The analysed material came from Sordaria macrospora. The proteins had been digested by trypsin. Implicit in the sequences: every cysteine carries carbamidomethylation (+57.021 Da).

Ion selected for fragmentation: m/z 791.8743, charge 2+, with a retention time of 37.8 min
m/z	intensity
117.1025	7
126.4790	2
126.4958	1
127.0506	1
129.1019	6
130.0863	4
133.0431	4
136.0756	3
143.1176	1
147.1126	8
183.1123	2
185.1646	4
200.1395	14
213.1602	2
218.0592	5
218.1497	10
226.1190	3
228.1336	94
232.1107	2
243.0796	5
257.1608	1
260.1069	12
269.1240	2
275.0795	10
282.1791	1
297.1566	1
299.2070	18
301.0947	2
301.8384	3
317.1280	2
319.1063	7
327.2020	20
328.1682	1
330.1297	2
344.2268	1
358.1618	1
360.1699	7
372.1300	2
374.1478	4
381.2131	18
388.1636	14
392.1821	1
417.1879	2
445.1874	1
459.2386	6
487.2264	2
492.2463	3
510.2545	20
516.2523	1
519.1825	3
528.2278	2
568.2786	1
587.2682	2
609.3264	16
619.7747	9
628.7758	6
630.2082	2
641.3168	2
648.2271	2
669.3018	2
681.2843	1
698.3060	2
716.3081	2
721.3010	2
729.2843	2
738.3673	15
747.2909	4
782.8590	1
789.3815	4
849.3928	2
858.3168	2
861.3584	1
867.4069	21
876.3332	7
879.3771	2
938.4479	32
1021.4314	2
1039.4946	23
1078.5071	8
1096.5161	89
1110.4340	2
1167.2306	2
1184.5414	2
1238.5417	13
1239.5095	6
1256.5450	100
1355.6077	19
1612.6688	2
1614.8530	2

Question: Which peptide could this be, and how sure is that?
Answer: GGIVCGTAEEVEYAK
Estimated confidence: 0.99
Other contenders: n/a

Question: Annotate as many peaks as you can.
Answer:
y1-H2O	129.1019
y1-NH3	130.0863
imm C(cam)	133.0431
imm Y	136.0756
y1	147.1126
internal IV-CO	185.1646
a3	200.1395
internal IV	213.1602
internal CG	218.0592
y2	218.1497
b3	228.1336
internal VC-CO	232.1107
internal VC	260.1069
a4	299.2070
internal CGT-H2O	301.0947
internal VCG	317.1280
internal CGT	319.1063
b4	327.2020
internal AEE	330.1297
internal EEV	358.1618
y3	381.2131
internal VEY	392.1821
y4-H2O	492.2463
y4	510.2545
y5	609.3264
y11-H2O²⁺	619.7747
y11²⁺	628.7758
y12-H2O²⁺	669.3018
y6	738.3673
y7-H2O	849.3928
y7	867.4069
y8	938.4479
y9	1039.4946
y10-H2O	1078.5071
y10	1096.5161
y11-H2O	1238.5417
y11-NH3	1239.5095
y11	1256.5450
y12	1355.6077

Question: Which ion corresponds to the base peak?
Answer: Identity of m/z 1256.5450: y11 - the last 11 residues (CGTAEEVEYAK), charge 1+.